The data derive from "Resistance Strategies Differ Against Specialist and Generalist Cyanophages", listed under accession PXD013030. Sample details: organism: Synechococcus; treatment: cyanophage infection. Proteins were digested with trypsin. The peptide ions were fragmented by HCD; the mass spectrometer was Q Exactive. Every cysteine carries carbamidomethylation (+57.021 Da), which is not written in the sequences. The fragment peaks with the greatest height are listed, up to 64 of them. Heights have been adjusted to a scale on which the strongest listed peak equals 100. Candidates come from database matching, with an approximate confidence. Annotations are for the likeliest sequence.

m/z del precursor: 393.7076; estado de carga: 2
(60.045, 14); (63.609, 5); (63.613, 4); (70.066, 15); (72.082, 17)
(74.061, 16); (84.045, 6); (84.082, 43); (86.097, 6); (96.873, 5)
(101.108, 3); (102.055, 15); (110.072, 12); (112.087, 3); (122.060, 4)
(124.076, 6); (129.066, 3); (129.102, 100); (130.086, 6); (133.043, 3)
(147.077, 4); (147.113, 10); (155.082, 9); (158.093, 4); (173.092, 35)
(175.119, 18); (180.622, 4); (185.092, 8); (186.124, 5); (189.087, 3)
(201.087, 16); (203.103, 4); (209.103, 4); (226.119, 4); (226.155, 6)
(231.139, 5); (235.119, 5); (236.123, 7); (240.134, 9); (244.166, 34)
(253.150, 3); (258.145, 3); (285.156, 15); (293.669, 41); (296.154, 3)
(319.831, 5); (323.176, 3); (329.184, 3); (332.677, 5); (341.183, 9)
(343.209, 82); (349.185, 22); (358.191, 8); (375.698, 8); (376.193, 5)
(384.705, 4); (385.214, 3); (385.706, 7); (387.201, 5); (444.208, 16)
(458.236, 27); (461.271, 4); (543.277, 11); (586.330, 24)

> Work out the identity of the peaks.
ion	m/z
y1	175.119
y3	343.209
y4	458.236
y5	586.330
y5(2+)	293.669
y6(2+)	358.191
b2	201.087
b3	329.184
b4	444.208
y1-NH3	158.093
y5-NH3(2+)	285.156
y6-H2O(2+)	349.185
a2	173.092
parent-H2O(2+)	384.705
EK-H2O internal	240.134
EK internal	258.145
KDP internal	341.183
Imm-P	70.066
Imm-E-H2O	84.045
Imm-K-NH3	84.082
Imm-K	101.108
Imm-E	102.055
Imm-R-NH3	112.087

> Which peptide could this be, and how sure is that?
AEKDPAR (confidence 0.98)

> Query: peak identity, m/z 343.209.
The peak at m/z 343.209 is assigned to y3, which represents the last 3 residues (PAR), charge 1+.

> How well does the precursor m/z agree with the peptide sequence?
Since the calculated m/z is 393.7089, the error works out to -3.2 ppm.